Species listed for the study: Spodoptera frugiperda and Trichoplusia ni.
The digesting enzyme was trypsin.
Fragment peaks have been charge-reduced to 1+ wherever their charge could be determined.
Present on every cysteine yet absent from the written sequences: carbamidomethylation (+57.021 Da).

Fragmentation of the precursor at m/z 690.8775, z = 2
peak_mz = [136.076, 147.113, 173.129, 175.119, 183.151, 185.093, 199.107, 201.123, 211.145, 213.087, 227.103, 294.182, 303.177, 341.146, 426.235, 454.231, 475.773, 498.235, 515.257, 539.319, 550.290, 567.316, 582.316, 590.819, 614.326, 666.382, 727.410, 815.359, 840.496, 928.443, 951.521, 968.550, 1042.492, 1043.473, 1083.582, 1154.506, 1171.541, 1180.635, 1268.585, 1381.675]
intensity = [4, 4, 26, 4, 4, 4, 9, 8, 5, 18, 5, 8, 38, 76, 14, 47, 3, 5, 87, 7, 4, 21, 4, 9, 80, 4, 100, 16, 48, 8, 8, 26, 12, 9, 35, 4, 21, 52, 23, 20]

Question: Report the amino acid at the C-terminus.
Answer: It is arginine (R).

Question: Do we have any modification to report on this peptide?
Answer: No, none.

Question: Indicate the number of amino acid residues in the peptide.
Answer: Residue count: 13.

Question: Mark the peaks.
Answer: 175.119 [y(1)], 303.177 [y(3)], 515.257 [y(5)], 614.326 [y(6)], 727.410 [y(7)], 840.496 [y(8)], 968.550 [y(9)], 1083.582 [y(10)], 1180.635 [y(11)], 590.819 [y(11)^2], 201.123 [b(2)], 498.235 [y(5)-NH3], 951.521 [y(9)-NH3], 475.773 [y(9)-H2O^2], 173.129 [a(2)], 183.151 [int(IP-CO)], 185.093 [int(PD-CO)], 211.145 [int(IP)], 213.087 [int(PD)], 341.146 [int(PDQ)], 454.231 [int(IPDQ)], 567.316 [int(PDQLI)], 666.382 [int(PDQLIV)]

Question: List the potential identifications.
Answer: SIPDQLIVPDGAR [99%]